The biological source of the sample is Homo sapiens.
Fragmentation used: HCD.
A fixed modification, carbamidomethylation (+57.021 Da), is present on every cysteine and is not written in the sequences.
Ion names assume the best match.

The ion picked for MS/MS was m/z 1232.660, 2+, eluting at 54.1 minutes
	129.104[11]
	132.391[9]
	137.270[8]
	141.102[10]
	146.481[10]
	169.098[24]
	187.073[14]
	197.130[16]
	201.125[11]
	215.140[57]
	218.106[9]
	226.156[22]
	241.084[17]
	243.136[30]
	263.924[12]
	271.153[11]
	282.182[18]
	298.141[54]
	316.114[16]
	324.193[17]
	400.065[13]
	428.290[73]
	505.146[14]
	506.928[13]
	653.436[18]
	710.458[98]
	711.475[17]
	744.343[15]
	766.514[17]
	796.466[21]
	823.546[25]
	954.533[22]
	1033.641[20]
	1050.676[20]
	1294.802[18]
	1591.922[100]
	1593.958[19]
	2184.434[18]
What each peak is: 428.29 (y4) | 653.44 (y6 +PK) | 710.46 (y7 +G) | 823.55 (y8 +L) | 1050.68 (y10 +QV) | 1294.80 (y12 +MI) | 1591.92 (y15 +PAE) | 796.47 (y15²⁺) | 243.14 (b2 +EI) | 744.34 (b7) | 129.10 (y1-H2O) | 1033.64 (y10-NH3) | 324.19 (b3-H2O) | 215.14 (a2) | 141.10 (int PA-CO) | 169.10 (int PA) | 187.07 (int GE) | 201.13 (int VT) | 226.16 (int PK) | 282.18 (int PAL) | 298.14 (int EPA) | 316.11 (int GEE)
Ranked matches: {"EIVTDGEEPAEMIQVLGPKPALK": 0.90}
Matched intensity: 75%; Observed mass: 2463.305 Da